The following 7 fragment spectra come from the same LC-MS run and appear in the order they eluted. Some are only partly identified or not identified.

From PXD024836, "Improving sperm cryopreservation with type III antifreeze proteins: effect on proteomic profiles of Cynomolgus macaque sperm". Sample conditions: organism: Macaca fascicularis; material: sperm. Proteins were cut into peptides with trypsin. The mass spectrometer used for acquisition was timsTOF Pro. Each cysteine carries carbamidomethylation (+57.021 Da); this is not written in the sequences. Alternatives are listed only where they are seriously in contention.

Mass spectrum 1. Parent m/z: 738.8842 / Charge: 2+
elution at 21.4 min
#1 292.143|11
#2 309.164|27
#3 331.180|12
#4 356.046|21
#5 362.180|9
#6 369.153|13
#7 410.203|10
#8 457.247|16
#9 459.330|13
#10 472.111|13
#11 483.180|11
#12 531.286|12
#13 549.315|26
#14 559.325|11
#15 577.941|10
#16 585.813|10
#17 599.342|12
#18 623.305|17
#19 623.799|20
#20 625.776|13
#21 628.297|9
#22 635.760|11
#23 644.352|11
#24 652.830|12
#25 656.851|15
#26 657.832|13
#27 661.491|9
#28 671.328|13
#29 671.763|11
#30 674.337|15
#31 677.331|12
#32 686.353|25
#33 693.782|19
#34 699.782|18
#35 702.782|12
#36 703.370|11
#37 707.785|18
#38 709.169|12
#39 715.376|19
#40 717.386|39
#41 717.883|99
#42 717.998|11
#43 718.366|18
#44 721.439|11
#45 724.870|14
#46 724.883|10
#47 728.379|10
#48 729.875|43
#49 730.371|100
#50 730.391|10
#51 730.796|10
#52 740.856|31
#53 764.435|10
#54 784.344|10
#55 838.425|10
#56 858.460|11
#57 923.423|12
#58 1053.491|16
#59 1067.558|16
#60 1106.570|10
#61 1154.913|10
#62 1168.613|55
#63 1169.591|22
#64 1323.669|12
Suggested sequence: HK(carb)TGPNLHGLFGR (very low, 35%)
Identified fragments:
mz,ion
292.143,b2-NH3
309.164,b2
362.180,y3-NH3
410.203,b3
457.247,y8++
549.315,y5
686.353,y6
729.875,prec-H2O++
730.391,prec-NH3++
1067.558,y10
1168.613,y11

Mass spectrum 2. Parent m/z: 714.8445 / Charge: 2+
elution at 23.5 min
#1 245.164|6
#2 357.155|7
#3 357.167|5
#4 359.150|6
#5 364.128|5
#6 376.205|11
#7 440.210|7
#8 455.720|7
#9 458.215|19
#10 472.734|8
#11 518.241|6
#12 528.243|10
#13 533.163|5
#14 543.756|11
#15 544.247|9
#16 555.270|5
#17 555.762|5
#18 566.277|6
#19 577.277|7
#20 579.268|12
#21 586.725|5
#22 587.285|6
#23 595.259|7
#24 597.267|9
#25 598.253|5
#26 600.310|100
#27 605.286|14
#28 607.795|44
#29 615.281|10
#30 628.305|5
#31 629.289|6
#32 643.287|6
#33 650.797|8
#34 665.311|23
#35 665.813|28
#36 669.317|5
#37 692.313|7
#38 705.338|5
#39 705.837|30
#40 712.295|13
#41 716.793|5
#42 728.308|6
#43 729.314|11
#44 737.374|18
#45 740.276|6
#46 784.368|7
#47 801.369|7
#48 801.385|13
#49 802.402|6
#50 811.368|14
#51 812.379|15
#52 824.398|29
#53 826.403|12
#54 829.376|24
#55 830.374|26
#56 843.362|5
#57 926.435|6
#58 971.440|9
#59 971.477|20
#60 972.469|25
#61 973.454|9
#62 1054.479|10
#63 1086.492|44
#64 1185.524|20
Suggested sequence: VDKDFSHPQMPK (very high, 99%)
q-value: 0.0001
Identified fragments:
mz,ion
357.155,internal PQM
359.150,internal DKD
440.210,b4-H2O
458.215,b4
543.756,y9++
587.285,b5-H2O
600.310,y5
605.286,b5
607.795,y10++
665.311,y11++
665.813,y11++ iso1
692.313,b6
705.837,prec-H2O++
737.374,y6
801.385,a7
811.368,b7-H2O
824.398,y7
829.376,b7
926.435,b8
971.477,y8
1054.479,b9
1086.492,y9
1185.524,b10

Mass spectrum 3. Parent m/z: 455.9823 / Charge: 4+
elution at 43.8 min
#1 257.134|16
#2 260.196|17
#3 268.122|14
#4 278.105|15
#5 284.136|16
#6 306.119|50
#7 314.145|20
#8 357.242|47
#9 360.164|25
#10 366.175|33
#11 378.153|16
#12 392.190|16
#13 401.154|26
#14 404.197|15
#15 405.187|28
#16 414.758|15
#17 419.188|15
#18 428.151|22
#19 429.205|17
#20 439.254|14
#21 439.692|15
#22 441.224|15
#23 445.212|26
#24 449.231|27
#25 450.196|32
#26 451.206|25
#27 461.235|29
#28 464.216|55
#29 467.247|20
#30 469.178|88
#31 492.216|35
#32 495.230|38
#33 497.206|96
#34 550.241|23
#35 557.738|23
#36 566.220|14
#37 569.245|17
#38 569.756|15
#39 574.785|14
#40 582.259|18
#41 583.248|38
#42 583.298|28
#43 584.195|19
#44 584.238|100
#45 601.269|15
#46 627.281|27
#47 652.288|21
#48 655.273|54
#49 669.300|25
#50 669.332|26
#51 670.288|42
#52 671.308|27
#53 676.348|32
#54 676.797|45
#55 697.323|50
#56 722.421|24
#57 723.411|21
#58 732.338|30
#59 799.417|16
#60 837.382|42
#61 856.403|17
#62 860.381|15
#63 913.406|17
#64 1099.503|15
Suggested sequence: unidentified

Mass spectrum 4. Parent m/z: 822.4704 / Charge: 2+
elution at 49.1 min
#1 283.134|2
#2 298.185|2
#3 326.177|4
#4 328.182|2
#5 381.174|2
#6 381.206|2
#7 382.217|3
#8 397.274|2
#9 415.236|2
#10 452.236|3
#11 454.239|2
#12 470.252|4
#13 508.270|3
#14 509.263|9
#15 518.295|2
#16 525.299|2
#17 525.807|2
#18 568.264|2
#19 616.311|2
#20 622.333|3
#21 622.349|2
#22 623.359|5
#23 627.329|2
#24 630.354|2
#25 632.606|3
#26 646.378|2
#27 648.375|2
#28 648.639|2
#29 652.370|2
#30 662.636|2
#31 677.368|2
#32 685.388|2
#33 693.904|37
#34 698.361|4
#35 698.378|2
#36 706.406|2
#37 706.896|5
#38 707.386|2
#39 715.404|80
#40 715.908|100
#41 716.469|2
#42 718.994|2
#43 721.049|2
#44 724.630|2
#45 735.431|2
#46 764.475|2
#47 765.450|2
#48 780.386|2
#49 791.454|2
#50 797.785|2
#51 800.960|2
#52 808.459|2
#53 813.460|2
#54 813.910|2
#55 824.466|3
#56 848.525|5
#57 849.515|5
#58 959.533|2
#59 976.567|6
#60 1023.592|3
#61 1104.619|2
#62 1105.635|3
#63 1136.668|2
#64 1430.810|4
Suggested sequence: TIPGK(carb)QQLLIGAYAK (high, 85%)
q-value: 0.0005
Identified fragments:
mz,ion
326.177,internal PGK(carb)
381.206,y3
397.274,internal LLIG
452.236,y4
509.263,y5
622.349,y6
623.359,b12-H2O++
706.896,y13-NH3++
715.404,y13++
715.908,y13++ iso1
735.431,y7
813.460,prec-H2O++
848.525,y8
959.533,y9-NH3
976.567,y9
1104.619,y10

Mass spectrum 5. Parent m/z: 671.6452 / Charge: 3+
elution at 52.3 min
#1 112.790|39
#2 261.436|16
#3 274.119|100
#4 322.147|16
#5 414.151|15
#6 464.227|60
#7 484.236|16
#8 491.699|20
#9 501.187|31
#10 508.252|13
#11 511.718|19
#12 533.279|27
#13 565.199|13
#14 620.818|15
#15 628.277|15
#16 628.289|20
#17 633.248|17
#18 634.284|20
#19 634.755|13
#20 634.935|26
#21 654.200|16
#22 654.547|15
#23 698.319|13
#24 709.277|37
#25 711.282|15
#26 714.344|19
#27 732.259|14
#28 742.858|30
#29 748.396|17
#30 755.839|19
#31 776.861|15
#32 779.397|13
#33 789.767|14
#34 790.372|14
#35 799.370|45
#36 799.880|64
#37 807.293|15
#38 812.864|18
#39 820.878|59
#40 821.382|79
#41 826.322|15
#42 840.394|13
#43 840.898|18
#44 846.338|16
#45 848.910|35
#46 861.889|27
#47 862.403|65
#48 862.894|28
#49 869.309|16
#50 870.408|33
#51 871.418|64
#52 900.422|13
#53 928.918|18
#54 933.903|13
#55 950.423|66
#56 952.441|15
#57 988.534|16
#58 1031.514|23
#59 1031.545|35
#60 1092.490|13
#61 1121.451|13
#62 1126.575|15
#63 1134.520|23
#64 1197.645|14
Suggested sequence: ICVNGDDAHPLWK(carb)WMK (very low, 30%)
Identified fragments:
mz,ion
274.119,b2
464.227,y3
491.699,b9++
820.878,y13++
821.382,y13++ iso1
861.889,y14-NH3++
870.408,y14++
933.903,b15++
950.423,y15++
1031.545,y7

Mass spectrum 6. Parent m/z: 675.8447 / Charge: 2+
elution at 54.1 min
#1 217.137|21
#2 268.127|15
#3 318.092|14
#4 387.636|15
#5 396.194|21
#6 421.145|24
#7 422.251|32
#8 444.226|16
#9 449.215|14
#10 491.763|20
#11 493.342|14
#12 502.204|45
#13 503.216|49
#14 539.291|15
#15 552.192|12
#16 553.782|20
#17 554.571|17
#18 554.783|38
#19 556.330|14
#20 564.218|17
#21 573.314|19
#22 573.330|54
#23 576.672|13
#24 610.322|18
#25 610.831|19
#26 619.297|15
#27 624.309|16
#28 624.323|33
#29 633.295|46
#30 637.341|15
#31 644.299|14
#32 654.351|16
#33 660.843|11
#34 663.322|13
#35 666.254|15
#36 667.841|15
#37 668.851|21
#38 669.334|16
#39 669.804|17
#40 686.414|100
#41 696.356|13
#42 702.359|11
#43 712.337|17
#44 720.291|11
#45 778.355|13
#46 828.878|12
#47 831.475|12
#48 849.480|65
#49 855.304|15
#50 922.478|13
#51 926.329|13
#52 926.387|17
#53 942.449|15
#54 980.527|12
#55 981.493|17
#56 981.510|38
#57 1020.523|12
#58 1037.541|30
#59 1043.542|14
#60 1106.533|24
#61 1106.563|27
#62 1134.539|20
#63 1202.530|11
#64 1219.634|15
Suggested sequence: MIS(-h2o)GMYLGEIVR (high, 90%)
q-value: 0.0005
Identified fragments:
mz,ion
217.137,a2
502.204,b5
553.782,y10++
573.330,y5
610.322,y11++
686.414,y6
778.355,b7
831.475,y7-H2O
849.480,y7
980.527,y8
1020.523,y9-NH3
1037.541,y9
1106.563,y10
1219.634,y11

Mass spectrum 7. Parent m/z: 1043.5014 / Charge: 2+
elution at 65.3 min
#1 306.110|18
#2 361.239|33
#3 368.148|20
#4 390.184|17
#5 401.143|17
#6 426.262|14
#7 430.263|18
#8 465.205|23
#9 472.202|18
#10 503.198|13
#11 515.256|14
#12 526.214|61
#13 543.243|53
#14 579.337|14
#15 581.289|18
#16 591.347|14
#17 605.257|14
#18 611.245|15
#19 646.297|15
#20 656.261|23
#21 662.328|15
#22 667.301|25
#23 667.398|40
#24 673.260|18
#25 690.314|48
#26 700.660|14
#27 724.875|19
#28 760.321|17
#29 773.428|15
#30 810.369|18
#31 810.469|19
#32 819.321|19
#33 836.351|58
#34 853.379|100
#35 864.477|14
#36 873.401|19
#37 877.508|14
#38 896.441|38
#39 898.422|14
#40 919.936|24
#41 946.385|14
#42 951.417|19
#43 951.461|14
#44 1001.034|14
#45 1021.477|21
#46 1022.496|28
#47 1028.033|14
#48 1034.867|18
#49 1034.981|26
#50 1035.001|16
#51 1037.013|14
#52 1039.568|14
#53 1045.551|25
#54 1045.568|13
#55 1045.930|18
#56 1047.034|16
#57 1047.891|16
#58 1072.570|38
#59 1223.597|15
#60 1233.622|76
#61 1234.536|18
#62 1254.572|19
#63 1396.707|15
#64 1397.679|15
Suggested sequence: GENK(carb)AFYPEEISSMVLTK (very low, 30%)
Identified fragments:
mz,ion
306.110,internal SSM
361.239,y3
472.202,b4
526.214,b5-NH3
543.243,b5
591.347,y5
690.314,b6
836.351,b7-NH3
853.379,b7
919.936,b16++
1035.001,prec-NH3++
1233.622,y11
1396.707,y12